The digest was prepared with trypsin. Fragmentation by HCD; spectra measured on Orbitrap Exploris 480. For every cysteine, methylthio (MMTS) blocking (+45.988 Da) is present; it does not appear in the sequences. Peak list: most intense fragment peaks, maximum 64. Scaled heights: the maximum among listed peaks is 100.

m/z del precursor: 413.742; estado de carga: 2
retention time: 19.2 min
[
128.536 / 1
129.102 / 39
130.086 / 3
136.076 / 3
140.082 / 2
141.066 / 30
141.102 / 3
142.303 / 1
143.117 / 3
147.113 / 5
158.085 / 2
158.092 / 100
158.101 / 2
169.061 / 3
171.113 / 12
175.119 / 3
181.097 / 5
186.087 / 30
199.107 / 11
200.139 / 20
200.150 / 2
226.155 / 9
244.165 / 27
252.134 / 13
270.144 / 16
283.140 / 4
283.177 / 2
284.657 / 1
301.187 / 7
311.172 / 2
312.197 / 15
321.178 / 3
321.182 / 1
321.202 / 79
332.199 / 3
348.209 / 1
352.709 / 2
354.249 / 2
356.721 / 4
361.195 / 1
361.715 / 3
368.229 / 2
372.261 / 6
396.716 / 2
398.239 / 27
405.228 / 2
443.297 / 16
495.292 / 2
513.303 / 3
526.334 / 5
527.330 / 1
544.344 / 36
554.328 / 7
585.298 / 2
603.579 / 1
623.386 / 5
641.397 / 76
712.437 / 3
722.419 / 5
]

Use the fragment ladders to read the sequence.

The neutral mass of the precursor (m/z 413.742, 2+) is 825.469 Da.

The y ladder begins at 19.018 (water plus a proton) and is read from the C-terminus:
y1 147.113: +128.095 = K
y2 244.165: +97.052 = P
y3 372.261: +128.096 = K
y4 443.297: +71.036 = A
y5 544.344: +101.047 = T
y6 641.397: +97.053 = P
y7 712.437: +71.040 = A
The gap from the last y ion to the whole peptide (MH+) is 114.04, which corresponds to N

Take a proton (1.007) as the start and read the b series from the N-terminus:
b2 186.087: +185.080 = tentatively A + N, or G + Q, order unknown
b3 283.140: +97.053 = P

The peptide NAPTAKPK is the match, with a theoretical mass of 825.471 Da.

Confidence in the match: confident
Ion assignments: 129.102 y1-H2O | 130.086 y1-NH3 | 147.113 y1 | 158.092 a2 | 169.061 b2-NH3 | 171.113 int PT-CO | 181.097 int PT-H2O | 186.087 b2 | 199.107 int PT | 200.139 int AK | 226.155 y2-H2O | 244.165 y2 | 252.134 int APT-H2O | 270.144 int APT | 283.140 b3 | 283.177 int TAK-H2O | 301.187 int TAK | 312.197 y6-H2O^2+ | 321.202 y6^2+ | 348.209 y7-NH3^2+ | 354.249 y3-H2O | 356.721 y7^2+ | 372.261 y3 | 398.239 int PTAK | 405.228 parent-NH3^2+ | 443.297 y4 | 495.292 int PTAKP | 526.334 y5-H2O | 544.344 y5 | 623.386 y6-H2O | 641.397 y6 | 712.437 y7